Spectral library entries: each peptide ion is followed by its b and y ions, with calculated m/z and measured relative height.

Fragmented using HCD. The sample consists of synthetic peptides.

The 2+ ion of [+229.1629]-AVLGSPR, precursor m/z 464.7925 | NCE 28
```text
175.12	30 = y1
272.17	20 = y2
301.21	36 = b1
359.20	4 = y3
400.28	29 = b2
416.23	15 = y4
513.36	24 = b3
529.31	28 = y5
570.38	33 = b4
628.38	26 = y6
657.41	100 = b5
754.47	9 = b6
```

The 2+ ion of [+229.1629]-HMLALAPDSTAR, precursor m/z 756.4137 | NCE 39
```text
175.12	35 = y1
367.23	81 = b1
434.24	100 = y4
498.27	41 = b2
611.35	40 = b3
646.32	22 = y6
682.39	53 = b4
717.35	17 = y7
795.47	40 = b5
830.44	11 = y8
866.51	33 = b6
901.47	32 = y9
1014.56	38 = y10
1145.60	34 = y11
```

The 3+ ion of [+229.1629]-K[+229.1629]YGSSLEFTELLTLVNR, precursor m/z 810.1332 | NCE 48
```text
175.12	78 = y1
289.16	14 = y2
294.22	19 = b1(2+)
375.75	12 = b2(2+)
388.23	17 = y3
404.26	9 = b3(2+)
447.78	54 = b4(2+)
491.29	70 = b5(2+)
501.31	14 = y4
547.83	41 = b6(2+)
587.43	34 = b1
602.36	26 = y5
612.36	100 = b7(2+)
685.89	32 = b8(2+)
715.45	30 = y6
736.41	9 = b9(2+)
750.49	7 = b2
800.93	16 = b10(2+)
828.53	21 = y7
894.54	8 = b4
957.57	13 = y8
981.58	12 = b5
1058.62	13 = y9
1094.66	8 = b6
1205.69	10 = y10
1223.70	12 = b7
```

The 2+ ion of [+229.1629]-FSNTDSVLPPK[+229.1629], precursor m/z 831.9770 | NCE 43
```text
376.28	100 = y1
377.24	24 = b1
464.27	13 = b2
473.33	72 = y2
570.38	97 = y3
578.31	16 = b3
679.36	8 = b4
683.47	9 = y4
794.39	83 = b5
881.42	74 = b6
980.49	37 = b7
1093.57	14 = b8
```

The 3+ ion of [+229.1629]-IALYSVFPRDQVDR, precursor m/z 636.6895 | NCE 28
```text
175.12	100 = y1
290.15	1 = y2
343.25	16 = b1
414.29	6 = b2
443.23	6 = y7(2+)
516.76	3 = y8(2+)
517.27	31 = y4
527.38	8 = b3
566.30	2 = y9(2+)
609.81	3 = y10(2+)
632.30	3 = y5
638.88	5 = b9(2+)
690.44	5 = b4
691.35	3 = y11(2+)
696.40	41 = b10(2+)
747.89	3 = y12(2+)
760.43	5 = b11(2+)
777.47	9 = b5
783.41	13 = y13(2+)
809.96	4 = b12(2+)
867.47	73 = b13(2+)
1023.61	4 = b7
```

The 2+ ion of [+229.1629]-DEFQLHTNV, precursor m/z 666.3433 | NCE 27
```text
232.13	4 = y2
333.18	13 = y3
345.20	6 = b1
470.24	30 = y4
474.24	6 = b2
500.26	94 = b6(2+)
550.78	100 = b7(2+)
583.32	6 = y5
607.80	68 = b8(2+)
621.31	9 = b3
749.37	36 = b4
862.45	62 = b5
999.51	15 = b6
```

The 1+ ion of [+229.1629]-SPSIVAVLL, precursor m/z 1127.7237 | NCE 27
```text
317.20	14 = b1
501.29	5 = b3
614.37	27 = b4
713.44	44 = b5
784.48	53 = b6
811.53	8 = y8
883.55	100 = b7
996.63	67 = b8
```

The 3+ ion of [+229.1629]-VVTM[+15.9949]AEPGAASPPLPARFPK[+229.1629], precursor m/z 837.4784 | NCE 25
```text
329.24	25 = b1
376.28	2 = y1
388.75	2 = y4(2+)
428.31	18 = b2
472.80	4 = y6(2+)
473.33	4 = y2
529.35	6 = b3
620.40	2 = y3
626.39	55 = y9(2+)
669.91	13 = y10(2+)
676.39	6 = b4
705.43	6 = y11(2+)
769.46	2 = y13(2+)
817.98	100 = y14(2+)
876.47	55 = b6
882.50	7 = y15(2+)
918.02	9 = y16(2+)
944.59	5 = y6
991.54	6 = y17(2+)
1019.55	2 = b18(2+)
1042.06	15 = y18(2+)
1091.60	20 = y19(2+)
1154.72	6 = y8
1251.78	14 = y9
1259.65	14 = b11
1338.81	3 = y10
```

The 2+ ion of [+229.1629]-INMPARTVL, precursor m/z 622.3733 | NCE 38
```text
132.10	8 = y1
231.17	21 = y2
343.25	58 = b1
456.77	54 = b6(2+)
457.30	62 = b2
488.32	4 = y4
507.29	25 = b7(2+)
556.83	25 = b8(2+)
588.34	100 = b3
656.41	38 = y6
756.43	25 = b5
787.45	17 = y7
901.49	54 = y8
```

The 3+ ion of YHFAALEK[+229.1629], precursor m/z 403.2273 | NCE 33
```text
301.13	51 = b2
376.28	100 = y1
448.20	34 = b3
505.32	84 = y2
519.24	25 = b4
590.27	31 = b5
618.40	5 = y3
703.36	3 = b6
```

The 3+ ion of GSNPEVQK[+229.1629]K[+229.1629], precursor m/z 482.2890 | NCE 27
```text
145.06	3 = b2
259.10	2 = b3
367.27	10 = y2(2+)
376.28	7 = y1
431.30	30 = y3(2+)
480.83	29 = y4(2+)
545.36	18 = y5(2+)
593.88	100 = y6(2+)
650.90	4 = y7(2+)
```